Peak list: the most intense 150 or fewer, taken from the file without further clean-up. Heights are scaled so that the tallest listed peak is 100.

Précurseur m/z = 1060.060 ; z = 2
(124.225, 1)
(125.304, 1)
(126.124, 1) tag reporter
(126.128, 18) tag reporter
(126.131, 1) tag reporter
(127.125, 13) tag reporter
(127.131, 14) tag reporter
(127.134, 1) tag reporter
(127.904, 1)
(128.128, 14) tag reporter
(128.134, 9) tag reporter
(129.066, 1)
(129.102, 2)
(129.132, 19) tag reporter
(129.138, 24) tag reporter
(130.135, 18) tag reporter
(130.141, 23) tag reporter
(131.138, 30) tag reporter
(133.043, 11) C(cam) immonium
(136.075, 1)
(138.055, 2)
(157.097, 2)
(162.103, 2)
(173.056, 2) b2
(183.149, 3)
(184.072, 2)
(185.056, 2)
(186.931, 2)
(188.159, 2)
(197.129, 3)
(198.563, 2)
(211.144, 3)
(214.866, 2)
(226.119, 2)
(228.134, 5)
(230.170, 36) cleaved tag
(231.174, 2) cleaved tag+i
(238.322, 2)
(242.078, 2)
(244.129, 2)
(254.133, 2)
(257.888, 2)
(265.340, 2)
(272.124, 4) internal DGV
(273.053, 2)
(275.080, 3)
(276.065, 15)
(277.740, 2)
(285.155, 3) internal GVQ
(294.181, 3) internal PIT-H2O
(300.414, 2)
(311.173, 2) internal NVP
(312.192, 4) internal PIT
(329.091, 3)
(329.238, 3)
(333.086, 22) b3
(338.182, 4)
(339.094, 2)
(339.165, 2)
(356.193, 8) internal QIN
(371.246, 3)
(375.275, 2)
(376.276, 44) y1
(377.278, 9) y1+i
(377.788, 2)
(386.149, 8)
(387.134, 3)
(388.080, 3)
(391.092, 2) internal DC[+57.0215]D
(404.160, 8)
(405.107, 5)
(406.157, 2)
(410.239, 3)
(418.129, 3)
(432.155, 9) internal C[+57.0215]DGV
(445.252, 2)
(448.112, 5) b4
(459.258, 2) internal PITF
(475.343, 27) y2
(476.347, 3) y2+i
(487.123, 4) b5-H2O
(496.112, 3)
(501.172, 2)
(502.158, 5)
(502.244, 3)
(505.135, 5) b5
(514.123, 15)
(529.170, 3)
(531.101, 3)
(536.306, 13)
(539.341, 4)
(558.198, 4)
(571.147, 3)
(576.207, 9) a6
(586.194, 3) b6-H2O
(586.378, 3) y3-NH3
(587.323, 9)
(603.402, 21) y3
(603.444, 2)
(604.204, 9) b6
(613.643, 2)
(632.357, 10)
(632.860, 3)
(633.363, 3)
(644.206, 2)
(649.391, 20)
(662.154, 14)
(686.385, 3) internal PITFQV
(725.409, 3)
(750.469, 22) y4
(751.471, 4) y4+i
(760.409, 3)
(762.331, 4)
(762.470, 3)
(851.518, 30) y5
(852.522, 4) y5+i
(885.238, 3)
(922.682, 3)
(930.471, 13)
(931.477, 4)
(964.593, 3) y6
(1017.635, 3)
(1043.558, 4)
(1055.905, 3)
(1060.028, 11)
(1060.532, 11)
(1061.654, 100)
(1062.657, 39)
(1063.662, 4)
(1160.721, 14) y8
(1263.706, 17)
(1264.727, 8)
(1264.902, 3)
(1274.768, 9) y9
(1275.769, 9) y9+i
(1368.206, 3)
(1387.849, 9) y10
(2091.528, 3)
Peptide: GDC[+57.0215]DGVQINVPITFQVK[+229.1629]
Estimated confidence: near certain, 99%
Other possibilities: nothing close
PTMs: carbamidomethylation on C3 and a TMT 6/10/11-plex tag on K17; Matched intensity: 52%; Protein match: Integrin beta-2 (ITGB2, P05107); Location: 398-414; Taxon: Homo sapiens

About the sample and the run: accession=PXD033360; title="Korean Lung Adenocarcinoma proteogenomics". Sample origin: Homo sapiens. Experimental condition: material: lung tissue; clinical group: never-smoker lung adenocarcinoma without EGFR or ALK alteration; extract: tryptic peptides, high-pH reversed-phase fraction, global proteome; fraction: 12. Peptides were generated by digestion with trypsin. Instrument used: Q Exactive. Fragmentation used: HCD.